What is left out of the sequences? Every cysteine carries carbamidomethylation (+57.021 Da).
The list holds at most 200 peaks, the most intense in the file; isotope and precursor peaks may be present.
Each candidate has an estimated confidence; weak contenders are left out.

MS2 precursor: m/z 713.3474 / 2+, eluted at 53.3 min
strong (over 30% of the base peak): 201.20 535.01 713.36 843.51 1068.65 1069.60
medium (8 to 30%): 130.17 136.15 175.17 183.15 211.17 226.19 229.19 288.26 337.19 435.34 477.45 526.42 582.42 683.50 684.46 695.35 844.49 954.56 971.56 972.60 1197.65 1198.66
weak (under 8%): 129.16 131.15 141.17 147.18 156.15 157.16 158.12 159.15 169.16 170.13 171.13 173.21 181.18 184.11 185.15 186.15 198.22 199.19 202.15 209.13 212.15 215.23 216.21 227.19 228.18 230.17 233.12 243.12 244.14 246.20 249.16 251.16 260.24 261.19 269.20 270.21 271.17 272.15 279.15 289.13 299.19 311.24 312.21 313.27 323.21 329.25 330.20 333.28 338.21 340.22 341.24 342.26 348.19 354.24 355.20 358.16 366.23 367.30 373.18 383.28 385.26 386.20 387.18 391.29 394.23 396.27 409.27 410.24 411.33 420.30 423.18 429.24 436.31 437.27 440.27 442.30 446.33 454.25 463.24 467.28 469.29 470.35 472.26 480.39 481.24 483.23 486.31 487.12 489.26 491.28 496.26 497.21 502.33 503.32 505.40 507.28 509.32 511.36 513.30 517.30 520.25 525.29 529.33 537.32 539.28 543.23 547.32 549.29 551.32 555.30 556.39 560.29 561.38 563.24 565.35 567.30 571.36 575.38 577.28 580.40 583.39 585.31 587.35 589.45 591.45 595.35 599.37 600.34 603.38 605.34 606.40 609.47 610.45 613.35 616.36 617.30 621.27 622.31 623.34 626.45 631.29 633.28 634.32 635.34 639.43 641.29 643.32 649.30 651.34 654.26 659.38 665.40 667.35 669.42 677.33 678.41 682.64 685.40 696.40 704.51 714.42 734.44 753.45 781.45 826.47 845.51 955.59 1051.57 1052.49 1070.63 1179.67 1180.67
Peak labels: y1 +R 175.17, y2 +L 288.26, y3 +F 435.34, y4 +F 582.42, y5 +T 683.50, y6 +C 843.51, y7 +Q 971.56, y8 +P 1068.65, y8++ 535.01, y9 +E 1197.65, b2 +EV 229.19, y7-NH3 954.56, y7-H2O++ 477.45, y9-H2O 1179.67, b2-H2O 211.17, b3-H2O 340.22, a2 201.20, y3 isotope 436.31, y5 isotope 684.46, y7-NH3 isotope 955.59, y7 isotope 972.60, y8 isotope 1069.60, y9 isotope 1198.66
Call: EVEPQCTFFLR
ID confidence: high
Modified residues: only the fixed ones; Calculated mass: 1424.6758 Da; Cleavages seen: 9 of 10; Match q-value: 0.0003; Observed mass: 1424.680 Da

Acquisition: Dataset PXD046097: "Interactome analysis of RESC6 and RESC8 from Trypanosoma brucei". Sampled organism(s): Trypanosoma brucei. Sample conditions: strain: procyclic form 29-13; material: mitochondrial extract; extract: streptavidin pulldown of biotinylated proteins; genotype: RESC8-TurboID, RESC14 RNAi. Digestion protease: trypsin. Acquired on Orbitrap Fusion Lumos with HCD. The fragment scans are low resolution (about ±0.5 m/z).